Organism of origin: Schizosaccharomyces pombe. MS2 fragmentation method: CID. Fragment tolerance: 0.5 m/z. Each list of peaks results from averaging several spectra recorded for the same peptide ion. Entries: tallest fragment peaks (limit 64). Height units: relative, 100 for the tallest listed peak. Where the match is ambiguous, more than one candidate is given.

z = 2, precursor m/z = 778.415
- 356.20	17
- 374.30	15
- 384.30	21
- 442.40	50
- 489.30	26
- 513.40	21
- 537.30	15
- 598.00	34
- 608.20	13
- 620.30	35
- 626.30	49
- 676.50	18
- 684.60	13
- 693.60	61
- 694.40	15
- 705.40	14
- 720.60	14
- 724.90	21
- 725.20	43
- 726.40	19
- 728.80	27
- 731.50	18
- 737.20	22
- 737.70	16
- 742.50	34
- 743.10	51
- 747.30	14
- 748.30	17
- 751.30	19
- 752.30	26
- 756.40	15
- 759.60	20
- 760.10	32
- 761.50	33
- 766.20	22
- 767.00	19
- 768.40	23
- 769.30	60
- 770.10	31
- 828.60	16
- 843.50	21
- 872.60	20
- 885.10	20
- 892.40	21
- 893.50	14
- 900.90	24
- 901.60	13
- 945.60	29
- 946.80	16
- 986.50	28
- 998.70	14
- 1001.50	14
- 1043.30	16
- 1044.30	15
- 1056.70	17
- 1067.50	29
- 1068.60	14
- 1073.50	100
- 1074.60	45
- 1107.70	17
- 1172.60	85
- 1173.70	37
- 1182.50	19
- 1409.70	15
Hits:
1. VAGGVVSNFVHDNLK (0.99)
Modifications: none | Chemical formula: C69H110N20O21 | Bond coverage: 9 of 14 | Protein: Flavohemoprotein (SPAC869.02c, Q9URY5) | Location: 254-268
Identified fragments: 374.30 = y_3, 489.30 = y_4, 626.30 = y_5, 725.20 = y_6, 986.50 = y_8, 1073.50 = y_9, 537.30 = y_9^2, 1172.60 = y_10, 693.60 = y_13^2, 384.30 = b_5, 1067.50 = b_11, 1182.50 = b_12, 1409.70 = b_14, 356.20 = a_5 or y_3-18, 769.30 = p-18^2, 1068.60 = b_11 13C, 1074.60 = y_9 13C, 1173.70 = y_10 13C